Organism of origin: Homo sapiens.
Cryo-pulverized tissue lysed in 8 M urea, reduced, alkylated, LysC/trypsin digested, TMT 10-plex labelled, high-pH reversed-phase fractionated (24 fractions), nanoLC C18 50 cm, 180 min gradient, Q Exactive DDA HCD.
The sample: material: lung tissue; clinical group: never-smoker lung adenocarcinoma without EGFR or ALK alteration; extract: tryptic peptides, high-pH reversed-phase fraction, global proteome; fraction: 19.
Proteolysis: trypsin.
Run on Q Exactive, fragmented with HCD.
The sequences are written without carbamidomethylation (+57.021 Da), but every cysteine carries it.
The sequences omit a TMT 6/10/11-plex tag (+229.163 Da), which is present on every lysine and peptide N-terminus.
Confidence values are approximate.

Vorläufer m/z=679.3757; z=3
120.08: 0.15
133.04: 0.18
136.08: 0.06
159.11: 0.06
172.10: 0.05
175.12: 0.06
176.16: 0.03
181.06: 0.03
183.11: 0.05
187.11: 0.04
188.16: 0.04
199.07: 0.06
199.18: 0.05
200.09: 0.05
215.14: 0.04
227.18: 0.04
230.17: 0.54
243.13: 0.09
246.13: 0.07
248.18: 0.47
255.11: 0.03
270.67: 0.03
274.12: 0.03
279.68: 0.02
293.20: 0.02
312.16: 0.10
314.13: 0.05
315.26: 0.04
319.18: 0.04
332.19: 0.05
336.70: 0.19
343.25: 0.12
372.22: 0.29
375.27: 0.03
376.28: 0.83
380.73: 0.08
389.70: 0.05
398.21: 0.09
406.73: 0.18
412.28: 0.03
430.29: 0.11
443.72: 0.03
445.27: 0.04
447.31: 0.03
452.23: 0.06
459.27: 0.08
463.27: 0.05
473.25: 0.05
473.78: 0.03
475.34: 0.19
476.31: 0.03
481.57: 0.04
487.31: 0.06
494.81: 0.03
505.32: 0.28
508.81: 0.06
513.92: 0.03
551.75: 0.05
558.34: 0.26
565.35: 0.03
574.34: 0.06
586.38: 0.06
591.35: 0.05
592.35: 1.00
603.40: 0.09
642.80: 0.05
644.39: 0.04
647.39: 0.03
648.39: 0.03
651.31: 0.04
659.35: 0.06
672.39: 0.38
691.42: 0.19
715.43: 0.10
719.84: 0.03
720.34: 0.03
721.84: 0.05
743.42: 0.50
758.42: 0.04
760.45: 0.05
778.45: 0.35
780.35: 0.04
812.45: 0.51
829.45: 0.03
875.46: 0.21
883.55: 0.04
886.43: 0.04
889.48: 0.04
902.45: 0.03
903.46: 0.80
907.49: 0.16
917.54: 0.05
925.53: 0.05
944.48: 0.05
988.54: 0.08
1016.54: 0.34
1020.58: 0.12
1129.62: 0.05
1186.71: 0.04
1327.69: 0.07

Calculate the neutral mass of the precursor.
2035.105 Da, the result of (m/z minus 1.00728) times 3.

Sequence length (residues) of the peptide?
Residue count: 14.

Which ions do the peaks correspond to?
[(133.04, "C(cam) immonium"), (159.11, "int. SV-28"), (187.11, "int. SV"), (199.18, "int. IL-28"), (215.14, "int. LE-28"), (227.18, "int. IL"), (230.17, "tag ion"), (243.13, "int. LE"), (246.13, "int. CI-28"), (274.12, "int. CI"), (315.26, "a1"), (343.25, "b1"), (376.28, "y1"), (412.28, "b2-18"), (430.29, "b2"), (487.31, "y2-18"), (505.32, "y2"), (558.34, "b3"), (574.34, "y3-18"), (592.35, "y3"), (644.39, "a4"), (672.39, "b4"), (691.42, "y4"), (715.43, "a5"), (743.42, "b5"), (778.45, "y5"), (875.46, "a6"), (886.43, "b6-17"), (889.48, "y6-18"), (903.46, "b6"), (907.49, "y6"), (988.54, "a7"), (1016.54, "b7"), (1020.58, "y7"), (1129.62, "b8"), (1327.69, "b10-18")]

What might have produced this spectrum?
LSQNACILESVSEK [99%]